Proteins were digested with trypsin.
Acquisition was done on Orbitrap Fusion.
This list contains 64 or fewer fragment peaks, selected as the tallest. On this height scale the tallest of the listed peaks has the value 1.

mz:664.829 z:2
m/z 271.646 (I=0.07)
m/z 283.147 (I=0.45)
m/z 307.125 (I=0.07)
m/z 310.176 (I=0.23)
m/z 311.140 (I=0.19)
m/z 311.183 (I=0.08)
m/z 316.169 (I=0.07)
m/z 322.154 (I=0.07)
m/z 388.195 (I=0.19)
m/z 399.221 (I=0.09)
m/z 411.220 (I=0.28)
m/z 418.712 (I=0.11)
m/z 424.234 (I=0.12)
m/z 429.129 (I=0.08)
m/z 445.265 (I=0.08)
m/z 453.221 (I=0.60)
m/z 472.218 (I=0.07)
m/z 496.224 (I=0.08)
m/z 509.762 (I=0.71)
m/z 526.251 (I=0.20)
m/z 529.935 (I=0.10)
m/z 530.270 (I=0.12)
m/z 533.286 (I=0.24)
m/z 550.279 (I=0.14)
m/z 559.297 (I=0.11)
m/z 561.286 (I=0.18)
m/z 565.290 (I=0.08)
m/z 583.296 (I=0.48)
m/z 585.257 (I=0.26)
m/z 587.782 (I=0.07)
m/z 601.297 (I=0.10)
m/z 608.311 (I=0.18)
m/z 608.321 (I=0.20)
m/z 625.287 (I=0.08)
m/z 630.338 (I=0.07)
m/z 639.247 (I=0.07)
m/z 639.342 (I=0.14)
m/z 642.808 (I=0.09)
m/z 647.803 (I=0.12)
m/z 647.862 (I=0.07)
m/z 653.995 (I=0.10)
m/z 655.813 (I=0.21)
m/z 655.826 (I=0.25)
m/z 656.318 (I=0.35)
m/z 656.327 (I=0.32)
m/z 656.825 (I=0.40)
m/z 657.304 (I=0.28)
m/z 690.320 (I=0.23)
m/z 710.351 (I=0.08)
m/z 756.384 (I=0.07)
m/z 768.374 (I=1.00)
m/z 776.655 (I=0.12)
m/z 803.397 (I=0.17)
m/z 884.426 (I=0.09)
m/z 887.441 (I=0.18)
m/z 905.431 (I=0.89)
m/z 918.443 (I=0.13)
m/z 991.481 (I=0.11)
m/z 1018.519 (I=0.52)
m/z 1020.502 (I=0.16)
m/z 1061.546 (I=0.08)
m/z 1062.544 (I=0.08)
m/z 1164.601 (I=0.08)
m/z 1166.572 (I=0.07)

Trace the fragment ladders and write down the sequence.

The precursor sits at m/z 664.829 with charge 2+, so the neutral mass is 1327.643 Da.

y series (read from the C-terminus; start 19.018, water plus a proton):
y2 310.176: +291.158 = a gap that may be K + Y (this step gives no order)
y3 411.220: +101.044 = T
y4 526.251: +115.031 = D
y5 639.342: +113.091 = L/I
y6 768.374: +129.032 = E
y7 905.431: +137.057 = H
y8 1018.519: +113.088 = L/I
Last y -> MH+ (whole peptide): 310.13 = a gap that may be F + Y (this step gives no order)

b series, N-terminal residue first, counted from a proton (1.007):
b2 311.140: +310.133 = a gap that may be F + Y (this step gives no order)
b4 561.286: +250.146 = a gap that may be H + L/I (this step gives no order)
b5 690.320: +129.034 = E
b6 803.397: +113.077 = L/I
b7 918.443: +115.046 = D
MH+ - H2O - last b ion: 392.20 = a gap (residues unknown)

Sequence with mass gaps: [gap 310.133]LHELDT[gap 291.158]. L = Leu or Ile.

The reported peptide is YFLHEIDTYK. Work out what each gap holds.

310.133: YF, 310.132 by calculation
291.158: YK, 291.158 by calculation
The whole peptide comes to 1327.645 Da, against 1327.643 measured.

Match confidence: 99%
Peaks accounted for:
- 768.37: y6
- 905.43: y7
- 509.76: y8++
- 453.22: y7++
- 1018.52: y8
- 583.30: y9++
- 283.15: a2
- 656.83: precursor-H2O++ 13C2
- 656.32: precursor-NH3++
- 656.33: precursor-H2O++ 13C
- 411.22: y3
- 655.83: precursor-H2O++
- 533.29: a4
- 690.32: b5
- 310.18: y2
- 526.25: y4
- 311.14: b2
- 887.44: y7-H2O
- 561.29: b4
- 803.40: b6
- 639.34: y5
- 918.44: b7